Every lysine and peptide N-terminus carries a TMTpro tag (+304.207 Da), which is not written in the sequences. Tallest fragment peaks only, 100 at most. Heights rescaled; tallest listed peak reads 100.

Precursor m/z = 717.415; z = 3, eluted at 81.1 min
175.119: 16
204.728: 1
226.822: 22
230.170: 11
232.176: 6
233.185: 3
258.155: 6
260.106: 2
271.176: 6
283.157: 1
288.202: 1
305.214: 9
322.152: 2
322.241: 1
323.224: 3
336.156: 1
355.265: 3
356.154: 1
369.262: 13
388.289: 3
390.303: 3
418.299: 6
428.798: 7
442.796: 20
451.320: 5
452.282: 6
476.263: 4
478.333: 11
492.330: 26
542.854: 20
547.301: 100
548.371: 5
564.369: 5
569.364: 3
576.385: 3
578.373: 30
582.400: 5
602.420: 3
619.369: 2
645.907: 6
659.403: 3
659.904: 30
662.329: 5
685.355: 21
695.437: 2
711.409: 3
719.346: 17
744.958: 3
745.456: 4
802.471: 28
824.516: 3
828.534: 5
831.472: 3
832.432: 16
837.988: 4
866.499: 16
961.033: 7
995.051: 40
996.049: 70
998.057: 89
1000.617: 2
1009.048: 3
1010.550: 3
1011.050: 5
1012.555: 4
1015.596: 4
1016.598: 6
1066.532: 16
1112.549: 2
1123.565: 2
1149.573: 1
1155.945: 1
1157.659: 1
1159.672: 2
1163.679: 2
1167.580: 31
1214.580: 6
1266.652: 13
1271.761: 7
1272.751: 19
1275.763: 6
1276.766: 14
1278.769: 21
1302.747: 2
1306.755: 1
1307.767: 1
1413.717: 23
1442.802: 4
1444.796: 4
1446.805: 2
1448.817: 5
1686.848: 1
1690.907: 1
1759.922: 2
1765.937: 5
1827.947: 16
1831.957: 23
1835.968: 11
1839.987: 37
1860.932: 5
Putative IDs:
1. KFVTAYLGDAGMLR (confidence 99%)
Molecular formula: C86[13C]14H162N20[15N]4O25S
Monoisotopic mass: 2149.2215 Da
Matched intensity: 43%
Cleavages seen: 13 of 13
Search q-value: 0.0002
Ion assignments: y1 at 175.119; int. AGM at 260.106; y2-NH3 at 271.176; y2 at 288.202; cleaved tag at 305.214; int. TAY at 336.156; b1²⁺ at 369.262; b2²⁺ at 442.796; y4 at 476.263; b3²⁺ at 492.330; b4²⁺ at 542.854; y5 at 547.301; b5-H2O²⁺ at 569.364; b5²⁺ at 578.373; b6²⁺ at 659.904; y6 at 662.329; prec-H2O³⁺ at 711.409; y7 at 719.346; b8²⁺ at 744.958; b8²⁺ iso1 at 745.456; b9²⁺ at 802.471; y8 at 832.432; b10²⁺ at 837.988; b11²⁺ at 866.499; y10 at 1066.532; y11-H2O at 1149.573; y11 at 1167.580; y12 at 1266.652; y13 at 1413.717

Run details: The peptides come from proteins digested with trypsin. Data were collected on Orbitrap Fusion Lumos.